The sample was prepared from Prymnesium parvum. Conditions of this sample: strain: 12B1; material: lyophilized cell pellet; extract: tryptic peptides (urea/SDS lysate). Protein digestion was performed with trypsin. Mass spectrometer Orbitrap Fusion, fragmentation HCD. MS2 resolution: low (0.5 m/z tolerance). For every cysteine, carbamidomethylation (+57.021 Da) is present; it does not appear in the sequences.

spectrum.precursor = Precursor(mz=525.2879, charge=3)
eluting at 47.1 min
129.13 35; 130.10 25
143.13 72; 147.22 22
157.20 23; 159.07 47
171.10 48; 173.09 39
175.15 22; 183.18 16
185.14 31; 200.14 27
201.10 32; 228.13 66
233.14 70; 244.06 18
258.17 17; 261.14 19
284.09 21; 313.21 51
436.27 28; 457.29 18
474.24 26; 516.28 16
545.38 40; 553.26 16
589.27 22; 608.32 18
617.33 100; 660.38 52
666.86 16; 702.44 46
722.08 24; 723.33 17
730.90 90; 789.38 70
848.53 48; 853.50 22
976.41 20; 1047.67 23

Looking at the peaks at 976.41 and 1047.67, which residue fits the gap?
The match is alanine (A): gap 71.26, residue mass 71.04.

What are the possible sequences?
LGGIWAPRPSTGPHK
How sure: 0.99
Competing matches: none in contention

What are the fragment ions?
  617.33 y11(2+)
  730.90 y14(2+)
  143.13 a2
  228.13 b3
  171.10 b2
  159.07 W immonium
  702.44 y13(2+)
  129.13 y1-H2O
  200.14 a3
  722.08 y14-H2O(2+)
  1047.67 y10
  147.22 y1
  284.09 y2
  976.41 y9
  608.32 y6-H2O or y11-H2O(2+)
  723.33 y7

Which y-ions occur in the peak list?
y1, y2, y7, y9, y10, y11, y13 and y14.